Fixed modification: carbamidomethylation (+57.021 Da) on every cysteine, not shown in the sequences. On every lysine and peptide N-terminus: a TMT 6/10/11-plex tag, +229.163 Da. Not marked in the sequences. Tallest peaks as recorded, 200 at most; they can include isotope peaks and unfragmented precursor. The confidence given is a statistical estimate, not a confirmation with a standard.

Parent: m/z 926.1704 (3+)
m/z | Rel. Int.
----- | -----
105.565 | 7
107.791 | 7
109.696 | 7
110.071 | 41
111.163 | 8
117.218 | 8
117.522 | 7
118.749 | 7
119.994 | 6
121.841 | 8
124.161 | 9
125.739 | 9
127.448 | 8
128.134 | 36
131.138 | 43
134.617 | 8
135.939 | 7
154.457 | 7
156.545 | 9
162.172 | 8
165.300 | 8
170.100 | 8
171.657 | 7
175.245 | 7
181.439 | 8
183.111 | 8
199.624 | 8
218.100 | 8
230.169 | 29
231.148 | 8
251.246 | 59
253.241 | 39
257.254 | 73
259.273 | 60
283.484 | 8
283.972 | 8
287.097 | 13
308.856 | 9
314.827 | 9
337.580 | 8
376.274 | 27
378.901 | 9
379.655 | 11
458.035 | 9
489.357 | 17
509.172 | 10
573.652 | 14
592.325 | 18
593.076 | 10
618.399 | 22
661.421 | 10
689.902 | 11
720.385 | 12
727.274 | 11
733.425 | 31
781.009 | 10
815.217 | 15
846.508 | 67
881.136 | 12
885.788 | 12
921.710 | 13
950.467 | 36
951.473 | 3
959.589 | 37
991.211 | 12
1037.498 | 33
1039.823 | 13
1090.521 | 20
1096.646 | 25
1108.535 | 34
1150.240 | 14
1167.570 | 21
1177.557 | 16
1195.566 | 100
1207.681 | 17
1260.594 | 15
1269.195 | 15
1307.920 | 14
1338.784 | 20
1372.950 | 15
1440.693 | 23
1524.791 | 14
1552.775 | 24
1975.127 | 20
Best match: SFQQTESASPFLQHLIDELK
Assignment confidence: firm, 99%
Elemental formula: C120[13C]8H200N28[15N]2O38
Theoretical neutral mass: 2775.4849 Da
Explained intensity: 46%
Bonds covered: 14 of 19
Species: Mytilus galloprovincialis
Neutral mass: 2775.489 Da
Annotation:
b_9: 1195.566
y_5: 846.508
reporter: 131.138
immonium H: 110.071
y_6: 959.589
b_6: 950.467
reporter: 128.134
b_8: 1108.535
b_7: 1037.498
y_4: 733.425
whole tag: 230.169
y_1: 376.274
y_7: 1096.646
b_12: 1552.775
y_3: 618.399
a_9: 1167.570
b_8-H2O: 1090.521
b_3: 592.325
y_8-NH3: 1207.681
y_2: 489.357
b_9-H2O: 1177.557
b_4: 720.385
b_6 13C: 951.473

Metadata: The analysed material came from Mytilus galloprovincialis. Sample details: run type: fraction series; material: gills; mixed conditions: control, solvent control (acetone) and TDCPP 10 µg/L at 7 and 28 days; extract: high pH reversed-phase peptide fraction; fraction: fraction 7. Digest: trypsin. Run on LTQ Orbitrap Elite.